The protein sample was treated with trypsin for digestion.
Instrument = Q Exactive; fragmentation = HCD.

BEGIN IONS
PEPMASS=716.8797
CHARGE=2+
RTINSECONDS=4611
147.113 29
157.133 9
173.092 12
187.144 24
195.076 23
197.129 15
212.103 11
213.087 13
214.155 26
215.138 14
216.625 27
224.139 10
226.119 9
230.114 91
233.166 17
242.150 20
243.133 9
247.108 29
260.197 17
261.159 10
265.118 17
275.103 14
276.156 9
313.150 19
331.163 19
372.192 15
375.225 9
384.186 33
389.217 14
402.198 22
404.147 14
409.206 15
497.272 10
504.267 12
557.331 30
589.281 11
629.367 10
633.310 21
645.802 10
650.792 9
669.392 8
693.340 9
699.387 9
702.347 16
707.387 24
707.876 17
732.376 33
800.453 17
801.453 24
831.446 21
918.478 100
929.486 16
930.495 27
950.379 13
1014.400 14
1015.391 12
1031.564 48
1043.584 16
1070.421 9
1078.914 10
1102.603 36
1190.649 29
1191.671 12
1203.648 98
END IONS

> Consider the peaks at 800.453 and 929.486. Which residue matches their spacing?
Subtraction gives 129.033, which matches the residue mass of glutamate (E) (129.043).

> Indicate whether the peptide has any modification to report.
No modifications to list.

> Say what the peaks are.
147.113	y1
260.197	y2
375.225	y3
504.267	y4
633.310	y5
732.376	y6
831.446	y7
918.478	y8
1031.564	y9
1102.603	y10
1203.648	y11
230.114	b2
331.163	b3
402.198	b4
800.453	b8
929.486	b9
212.103	b2-H2O
213.087	b2-NH3
313.150	b3-H2O
384.186	b4-H2O
497.272	b5-H2O
707.876	parent-H2O^2
173.092	internal-TA

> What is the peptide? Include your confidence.
TQTAISVVEEDLK [99%]

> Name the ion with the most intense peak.
It is y8 at m/z 918.478: the last 8 residues (SVVEEDLK), charge 1+.